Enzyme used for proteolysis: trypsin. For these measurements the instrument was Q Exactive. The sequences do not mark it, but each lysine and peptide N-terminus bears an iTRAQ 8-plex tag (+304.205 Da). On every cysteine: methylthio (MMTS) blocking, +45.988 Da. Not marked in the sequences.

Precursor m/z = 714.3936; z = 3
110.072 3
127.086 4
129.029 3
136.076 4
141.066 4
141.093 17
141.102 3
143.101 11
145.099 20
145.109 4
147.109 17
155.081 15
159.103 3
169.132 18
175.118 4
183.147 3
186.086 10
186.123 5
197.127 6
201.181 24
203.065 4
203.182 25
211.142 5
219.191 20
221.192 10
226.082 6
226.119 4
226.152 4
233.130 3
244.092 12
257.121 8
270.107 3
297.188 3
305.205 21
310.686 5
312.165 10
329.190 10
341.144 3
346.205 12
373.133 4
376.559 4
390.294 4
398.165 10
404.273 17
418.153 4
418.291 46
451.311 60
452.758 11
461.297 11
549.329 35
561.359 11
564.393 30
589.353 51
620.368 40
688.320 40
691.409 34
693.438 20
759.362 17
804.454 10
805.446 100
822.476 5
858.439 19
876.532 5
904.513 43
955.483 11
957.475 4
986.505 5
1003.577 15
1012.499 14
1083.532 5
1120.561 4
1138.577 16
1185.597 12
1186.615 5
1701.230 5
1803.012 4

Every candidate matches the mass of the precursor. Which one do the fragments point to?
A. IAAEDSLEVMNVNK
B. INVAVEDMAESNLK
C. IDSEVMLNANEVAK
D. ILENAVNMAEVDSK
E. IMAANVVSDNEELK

Answer: E
b and y ions with a match: 3 for A, 3 for B, 2 for C, 2 for D and 12 for E.

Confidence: 0.99
Matched peaks: 186.086 [int AN] | 203.065 [int SD] | 244.092 [int NE] | 257.121 [int AAN] | 373.133 [int NEE] | 390.294 [a1] | 418.291 [b1] | 451.311 [y1] | 549.329 [b2] | 564.393 [y2] | 620.368 [b3] | 691.409 [b4] | 693.438 [y3] | 804.454 [y4-H2O] | 805.446 [b5] | 822.476 [y4] | 904.513 [b6] | 1003.577 [b7] | 1120.561 [y7-H2O] | 1138.577 [y7]